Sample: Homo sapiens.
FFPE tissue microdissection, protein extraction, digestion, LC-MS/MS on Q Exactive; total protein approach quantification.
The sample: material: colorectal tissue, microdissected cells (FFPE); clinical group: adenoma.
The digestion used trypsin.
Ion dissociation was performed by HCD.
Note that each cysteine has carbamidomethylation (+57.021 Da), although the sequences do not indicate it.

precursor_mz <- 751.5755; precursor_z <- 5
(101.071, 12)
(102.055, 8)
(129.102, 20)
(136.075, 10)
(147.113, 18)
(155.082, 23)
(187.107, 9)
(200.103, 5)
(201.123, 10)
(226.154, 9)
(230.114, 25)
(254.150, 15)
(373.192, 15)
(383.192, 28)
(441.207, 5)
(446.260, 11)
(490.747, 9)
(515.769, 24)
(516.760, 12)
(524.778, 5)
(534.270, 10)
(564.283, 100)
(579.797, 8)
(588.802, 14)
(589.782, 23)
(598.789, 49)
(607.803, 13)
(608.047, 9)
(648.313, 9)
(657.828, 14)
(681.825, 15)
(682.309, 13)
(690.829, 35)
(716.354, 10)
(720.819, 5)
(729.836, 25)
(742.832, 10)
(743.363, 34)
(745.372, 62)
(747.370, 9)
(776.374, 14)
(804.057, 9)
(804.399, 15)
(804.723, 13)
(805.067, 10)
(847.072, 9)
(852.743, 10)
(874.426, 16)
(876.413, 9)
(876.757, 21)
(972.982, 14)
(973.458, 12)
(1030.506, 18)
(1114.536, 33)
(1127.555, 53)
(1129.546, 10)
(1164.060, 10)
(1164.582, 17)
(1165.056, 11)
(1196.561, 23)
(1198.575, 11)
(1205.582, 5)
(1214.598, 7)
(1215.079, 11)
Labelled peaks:
- 147.113: y1
- 446.260: y4
- 648.313: y6
- 745.372: y7
- 373.192: y7²⁺
- 874.426: y8
- 1030.506: y10
- 1127.555: y11
- 564.283: y11²⁺
- 1198.575: y12
- 441.207: b8²⁺
- 490.747: b9²⁺
- 534.270: b10²⁺
- 1196.561: b11
- 598.789: b11²⁺
- 690.829: b13²⁺
- 972.982: b18²⁺
- 1114.536: b21²⁺
- 743.363: b21³⁺
- 1164.060: b22²⁺
- 776.374: b22³⁺
- 1214.598: b23²⁺
- 852.743: b24³⁺
- 129.102: y1-H2O
- 589.782: b11-H2O²⁺
- 681.825: b13-H2O²⁺
- 682.309: b13-NH3²⁺
- 1205.582: b23-H2O²⁺
- 155.082: PG internal
- 187.107: VS internal
- 200.103: QA internal
- 201.123: VT internal
- 230.114: TQ internal
- 254.150: PGV internal
- 383.192: PEGV internal
- 101.071: Imm-Q
- 102.055: Imm-E
Candidates:
#1 VNHSRGTEVSEPSPPVRDPEGVTQAPGVEPSN(+0.98)GLEK (confidence 90%)
Error: +4.5 ppm | Backbone bonds with an ion: 17 of 35 | Protein: RNA polymerase II subunit A C-terminal domain phosphatase (CTDP1, Q9Y5B0) | Order taken from the database: V1-E8, P12-S13, P14-D18, P19-G21, G27-V28, S31-N32, G33-E35